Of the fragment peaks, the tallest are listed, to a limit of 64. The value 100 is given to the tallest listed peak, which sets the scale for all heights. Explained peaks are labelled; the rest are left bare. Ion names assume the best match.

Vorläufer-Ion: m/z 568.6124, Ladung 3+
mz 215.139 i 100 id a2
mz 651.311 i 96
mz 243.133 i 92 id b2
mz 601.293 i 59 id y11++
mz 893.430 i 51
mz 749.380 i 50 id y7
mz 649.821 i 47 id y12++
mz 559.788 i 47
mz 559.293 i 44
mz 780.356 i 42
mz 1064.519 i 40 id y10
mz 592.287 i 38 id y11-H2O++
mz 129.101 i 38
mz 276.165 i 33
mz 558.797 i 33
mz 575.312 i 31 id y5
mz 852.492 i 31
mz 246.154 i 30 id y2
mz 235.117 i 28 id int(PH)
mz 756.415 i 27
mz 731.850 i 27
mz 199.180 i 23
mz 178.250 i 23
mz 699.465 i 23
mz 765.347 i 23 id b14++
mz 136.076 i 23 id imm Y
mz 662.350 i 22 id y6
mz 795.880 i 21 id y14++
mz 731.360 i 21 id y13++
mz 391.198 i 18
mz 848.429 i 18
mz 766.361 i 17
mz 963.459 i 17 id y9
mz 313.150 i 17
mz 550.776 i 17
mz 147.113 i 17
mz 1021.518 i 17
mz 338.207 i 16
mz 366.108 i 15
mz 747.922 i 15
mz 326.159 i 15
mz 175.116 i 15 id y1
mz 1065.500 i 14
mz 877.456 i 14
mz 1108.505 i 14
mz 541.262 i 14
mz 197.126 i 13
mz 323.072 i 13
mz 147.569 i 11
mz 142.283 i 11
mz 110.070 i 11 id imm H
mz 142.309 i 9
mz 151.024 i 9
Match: LEYPHTDVSSSLEAR
Confidence: 0.99
PTMs: none | Elemental formula: C73H114N20O27 | Explained intensity: 44% | Bonds covered: 11 of 14 | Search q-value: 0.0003 | Observed mass: 1702.815 Da | Stretches of unproven order: D7-V8, S11-E13

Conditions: The sample: organism: Saccharomyces cerevisiae. Digestion of the proteins employed trypsin. Fragment ions were generated by HCD.